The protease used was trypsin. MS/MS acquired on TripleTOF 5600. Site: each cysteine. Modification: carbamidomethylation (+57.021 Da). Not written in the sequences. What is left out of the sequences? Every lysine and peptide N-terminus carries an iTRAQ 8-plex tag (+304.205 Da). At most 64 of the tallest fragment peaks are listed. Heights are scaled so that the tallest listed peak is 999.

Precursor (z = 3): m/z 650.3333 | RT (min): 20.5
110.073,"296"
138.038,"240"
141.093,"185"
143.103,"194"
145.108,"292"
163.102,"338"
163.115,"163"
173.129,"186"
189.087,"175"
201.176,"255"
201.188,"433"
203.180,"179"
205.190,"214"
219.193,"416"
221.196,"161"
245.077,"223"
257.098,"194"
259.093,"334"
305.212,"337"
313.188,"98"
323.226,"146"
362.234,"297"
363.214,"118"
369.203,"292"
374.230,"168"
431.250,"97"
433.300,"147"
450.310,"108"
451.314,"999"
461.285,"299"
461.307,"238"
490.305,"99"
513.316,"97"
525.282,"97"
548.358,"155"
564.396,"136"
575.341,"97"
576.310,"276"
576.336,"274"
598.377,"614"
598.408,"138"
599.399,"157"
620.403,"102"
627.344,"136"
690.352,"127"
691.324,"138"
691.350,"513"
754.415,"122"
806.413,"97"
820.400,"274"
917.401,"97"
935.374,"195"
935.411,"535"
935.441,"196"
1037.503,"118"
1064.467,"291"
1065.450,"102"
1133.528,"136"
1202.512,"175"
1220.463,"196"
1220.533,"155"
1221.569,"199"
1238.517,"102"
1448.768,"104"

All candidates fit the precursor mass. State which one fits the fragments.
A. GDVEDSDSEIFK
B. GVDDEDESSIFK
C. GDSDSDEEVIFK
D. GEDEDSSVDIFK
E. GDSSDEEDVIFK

Choice B, GVDDEDESSIFK. Matching the b and y ions to the spectrum gives 6 for A, 10 for B, 4 for C, 4 for D and 4 for E.

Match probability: 0.99
Fragment ions:
305.212,whole tag
362.234,b1
433.300,a2
451.314,y1
461.307,b2
576.336,b3
598.377,y2
691.350,b4
820.400,b5
917.401,b6-H2O
935.411,b6
1064.467,b7
1220.533,b9-H2O
1238.517,b9